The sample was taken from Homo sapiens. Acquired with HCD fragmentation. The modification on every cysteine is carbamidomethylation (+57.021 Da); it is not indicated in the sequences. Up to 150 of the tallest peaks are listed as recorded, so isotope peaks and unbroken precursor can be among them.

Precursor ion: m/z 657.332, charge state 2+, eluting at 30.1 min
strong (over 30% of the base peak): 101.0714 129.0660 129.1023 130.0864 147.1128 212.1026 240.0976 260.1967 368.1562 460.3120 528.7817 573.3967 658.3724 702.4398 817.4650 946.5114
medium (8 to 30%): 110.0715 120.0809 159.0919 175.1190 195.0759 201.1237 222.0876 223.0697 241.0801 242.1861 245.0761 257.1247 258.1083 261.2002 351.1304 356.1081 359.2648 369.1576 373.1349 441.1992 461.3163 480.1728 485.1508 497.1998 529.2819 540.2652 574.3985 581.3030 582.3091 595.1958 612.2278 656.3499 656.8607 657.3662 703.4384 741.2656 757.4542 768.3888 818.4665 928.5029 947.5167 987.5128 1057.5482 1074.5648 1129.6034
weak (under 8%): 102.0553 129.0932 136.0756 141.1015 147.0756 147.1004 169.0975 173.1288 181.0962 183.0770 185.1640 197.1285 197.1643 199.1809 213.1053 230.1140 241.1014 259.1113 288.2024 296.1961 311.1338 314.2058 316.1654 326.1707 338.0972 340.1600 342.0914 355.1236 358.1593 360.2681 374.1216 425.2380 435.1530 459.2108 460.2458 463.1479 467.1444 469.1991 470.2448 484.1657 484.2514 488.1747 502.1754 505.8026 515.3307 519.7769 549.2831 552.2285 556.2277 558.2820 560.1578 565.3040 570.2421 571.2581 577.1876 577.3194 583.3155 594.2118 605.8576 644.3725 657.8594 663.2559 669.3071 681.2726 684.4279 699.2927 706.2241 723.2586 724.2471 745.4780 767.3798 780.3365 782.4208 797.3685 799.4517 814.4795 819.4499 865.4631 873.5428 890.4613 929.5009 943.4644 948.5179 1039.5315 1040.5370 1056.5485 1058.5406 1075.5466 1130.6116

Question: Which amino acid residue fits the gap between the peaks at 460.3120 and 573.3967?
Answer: The spacing of 113.0847 matches leucine or isoleucine (L/I), whose residue mass is 113.0841.

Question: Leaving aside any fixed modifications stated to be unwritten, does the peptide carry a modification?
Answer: The answer is yes: cyclisation to pyroglutamate on the N-terminus.

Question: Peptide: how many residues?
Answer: Peptide length = 11 residues.

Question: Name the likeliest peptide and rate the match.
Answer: (pyro)-QQQEDEITVLK (confident)

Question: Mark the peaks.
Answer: imm(Q) 101.0714; imm(E) 102.0553; y1-H2O 129.1023; y1-NH3 130.0864; y1 147.1128; int(TV-CO) 173.1288; int(TV) 201.1237; a2 212.1026; a2 isotope 213.1053; b2-H2O 222.0876; b2-NH3 223.0697; int(QE-CO) 230.1140; b2 240.0976; b2 isotope 241.1014; y2-H2O 242.1861; int(ED) 245.0761; int(QQ) 257.1247; int(QE) 258.1083; int(QE) isotope 259.1113; y2 260.1967; y2 isotope 261.2002; int(ITV-H2O) 296.1961; int(ITV) 314.2058; a3 340.1600; b3-NH3 351.1304; int(QED-H2O) 355.1236; int(EDE-H2O) 356.1081; int(DEI) 358.1593; y3 359.2648; y3 isotope 360.2681; b3 368.1562; b3 isotope 369.1576; int(QED) 373.1349; int(EDE) 374.1216; int(DEIT) 459.2108; y4 460.3120; y4 isotope 461.3163; b4-NH3 480.1728; b4 497.1998; int(QEDE) 502.1754; y9-H2O²⁺ 528.7817; y9-H2O²⁺ isotope 529.2819; y5 573.3967; y5 isotope 574.3985; b5-H2O 594.2118; b5-NH3 595.1958; b5 612.2278; y6-H2O 684.4279; y6 702.4398; y6 isotope 703.4384; b6-H2O 723.2586; b6-NH3 724.2471; b6 741.2656; y7-H2O 799.4517; y7 817.4650; y7 isotope 818.4665; y8-H2O 928.5029; y8-H2O isotope 929.5009; y8 946.5114; y8 isotope 947.5167; y8 2nd isotope 948.5179; y9-H2O 1056.5485; y9-NH3 1057.5482; y9 1074.5648

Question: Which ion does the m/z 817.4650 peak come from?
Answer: Ion y7 is the peak at m/z 817.4650: the last 7 residues (DEITVLK), charge 1+.